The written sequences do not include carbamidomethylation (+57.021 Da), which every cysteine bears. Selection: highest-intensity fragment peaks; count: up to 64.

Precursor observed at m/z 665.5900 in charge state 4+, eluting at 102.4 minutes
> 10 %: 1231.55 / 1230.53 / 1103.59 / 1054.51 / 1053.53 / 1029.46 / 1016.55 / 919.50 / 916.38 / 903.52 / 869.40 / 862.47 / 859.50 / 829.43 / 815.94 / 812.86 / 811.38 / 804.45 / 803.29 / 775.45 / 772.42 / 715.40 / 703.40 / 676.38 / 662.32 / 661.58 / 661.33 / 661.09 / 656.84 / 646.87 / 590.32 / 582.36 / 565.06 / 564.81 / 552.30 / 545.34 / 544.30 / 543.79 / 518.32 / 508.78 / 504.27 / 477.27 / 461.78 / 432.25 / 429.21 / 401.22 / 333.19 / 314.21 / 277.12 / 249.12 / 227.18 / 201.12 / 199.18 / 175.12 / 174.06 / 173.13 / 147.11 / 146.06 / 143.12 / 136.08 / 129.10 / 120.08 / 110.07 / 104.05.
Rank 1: (+42.01)-MDDQRDLISNHEQLPILGNRPR
Confidence: 0.99
Could also be: none
PTMs: acetylation on the N-terminus | Chemical formula: C111H183N37O37S | Mass error: +0.5 ppm | Intensity explained: 41% | Cleavages seen: 12 of 21 | Protein match: H-2 class II histocompatibility antigen gamma chain (Cd74, P04441) | Location: 1-22 | Protein's organism: Mus musculus | Neutral mass: 2658.331 Da | Order not shown by the fragments: Q4-D6, P15-P21
Ion assignments: 661.58 = p-NH3⁴⁺ 13C, 661.33 = p-NH3⁴⁺, 646.87 = y11²⁺, 582.36 = y10²⁺, 110.07 = Imm-H, 815.94 = y14²⁺, 565.06 = y19⁴⁺ 13C, 916.38 = b7, 175.12 = y1, 477.27 = y12³⁺, 1230.53 = b10, 461.78 = y8²⁺, 146.06 = a1, 715.40 = y12²⁺, 829.43 = y21³⁺, 803.29 = b6, 564.81 = y19⁴⁺, 1029.46 = b8, 772.42 = y13²⁺, 812.86 = b13²⁺, 518.32 = y9²⁺, 544.30 = y14³⁺, 104.05 = Imm-M, 314.21 = int LIS, 869.40 = b14²⁺, 174.06 = b1, 661.09 = p-H2O⁴⁺

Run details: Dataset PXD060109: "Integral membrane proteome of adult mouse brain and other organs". The sample comes from Mus musculus. The peptides result from digestion with trypsin.